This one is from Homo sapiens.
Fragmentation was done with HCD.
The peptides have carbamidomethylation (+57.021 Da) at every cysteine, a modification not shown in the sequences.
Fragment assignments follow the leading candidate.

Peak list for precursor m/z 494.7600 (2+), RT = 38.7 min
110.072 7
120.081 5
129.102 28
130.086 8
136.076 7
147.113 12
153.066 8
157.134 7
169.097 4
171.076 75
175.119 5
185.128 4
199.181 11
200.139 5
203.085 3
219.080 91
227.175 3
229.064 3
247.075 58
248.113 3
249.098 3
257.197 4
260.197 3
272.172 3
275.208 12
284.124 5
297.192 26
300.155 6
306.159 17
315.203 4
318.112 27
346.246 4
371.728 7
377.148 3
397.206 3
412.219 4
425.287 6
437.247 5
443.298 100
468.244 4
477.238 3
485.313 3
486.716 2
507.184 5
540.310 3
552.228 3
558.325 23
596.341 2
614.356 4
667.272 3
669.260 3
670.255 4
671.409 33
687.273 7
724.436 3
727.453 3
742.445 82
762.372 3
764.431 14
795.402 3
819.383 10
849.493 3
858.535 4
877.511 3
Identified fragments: {"147.113": "y1 +K", "275.208": "y2 +K", "346.246": "y3 +A", "443.298": "y4 +P", "558.325": "y5 +D", "671.409": "y6 +L", "742.445": "y7 +A", "371.728": "y7^2", "437.247": "y8^2 +M", "247.075": "b2 +DM", "318.112": "b3 +A", "129.102": "y1-H2O", "130.086": "y1-NH3", "257.197": "y2-H2O", "425.287": "y4-H2O", "540.310": "y5-H2O", "724.436": "y7-H2O", "229.064": "b2-H2O", "219.080": "a2", "157.134": "internal-AL-CO", "169.097": "internal-PA", "185.128": "internal-AL", "200.139": "internal-AK", "203.085": "internal-MA", "284.124": "internal-DPA", "297.192": "internal-PAK", "300.155": "internal-ALD", "397.206": "internal-ALDP", "412.219": "internal-DPAK"}
Peptide: DMALDPAKK
Reliability: near certain
PTMs: none; Theoretical neutral mass: 987.5059 Da; Precursor error: -0.5 ppm; Bonds covered: 8 of 8; Source protein: WD repeat-containing protein 55 (WDR55, Q9H6Y2)